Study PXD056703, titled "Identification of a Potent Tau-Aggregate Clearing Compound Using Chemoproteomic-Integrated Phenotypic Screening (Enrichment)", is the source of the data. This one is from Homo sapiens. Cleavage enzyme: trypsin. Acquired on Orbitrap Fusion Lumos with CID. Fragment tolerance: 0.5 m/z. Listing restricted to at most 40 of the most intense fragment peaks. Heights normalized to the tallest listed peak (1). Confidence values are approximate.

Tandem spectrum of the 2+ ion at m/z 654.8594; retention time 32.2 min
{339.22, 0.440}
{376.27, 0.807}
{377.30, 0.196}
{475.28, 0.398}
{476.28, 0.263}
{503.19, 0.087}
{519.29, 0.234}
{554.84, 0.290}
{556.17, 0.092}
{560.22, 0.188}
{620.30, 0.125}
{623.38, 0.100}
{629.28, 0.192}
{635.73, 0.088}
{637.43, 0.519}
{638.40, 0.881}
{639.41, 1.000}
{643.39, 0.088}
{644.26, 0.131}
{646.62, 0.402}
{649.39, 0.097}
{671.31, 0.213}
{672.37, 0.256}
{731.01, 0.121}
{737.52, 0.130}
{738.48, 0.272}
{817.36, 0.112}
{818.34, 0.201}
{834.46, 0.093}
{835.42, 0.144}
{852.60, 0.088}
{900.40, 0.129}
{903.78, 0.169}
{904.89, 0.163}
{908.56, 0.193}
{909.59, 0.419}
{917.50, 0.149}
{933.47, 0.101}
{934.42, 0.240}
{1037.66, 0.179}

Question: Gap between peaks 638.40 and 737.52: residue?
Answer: The spacing of 99.12 matches valine (V), whose residue mass is 99.07.

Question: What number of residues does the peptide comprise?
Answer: It has 10 residues.

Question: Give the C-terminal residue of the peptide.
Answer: K (lysine).

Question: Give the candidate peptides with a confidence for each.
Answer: NSAQGNVYVK(tmt)
Confidence: 99%

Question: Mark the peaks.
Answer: y1+ at 376.27 | y2+ at 475.28 | y3+ at 638.40 | y4+ at 737.52 | y6+ at 908.56 | b7+ at 671.31 | b9+ at 933.47 | y3-H2O+ at 620.30 | b8-NH3+ at 817.36 | b8+ or y5-NH3+ at 834.46 | y1+ M+1 at 377.30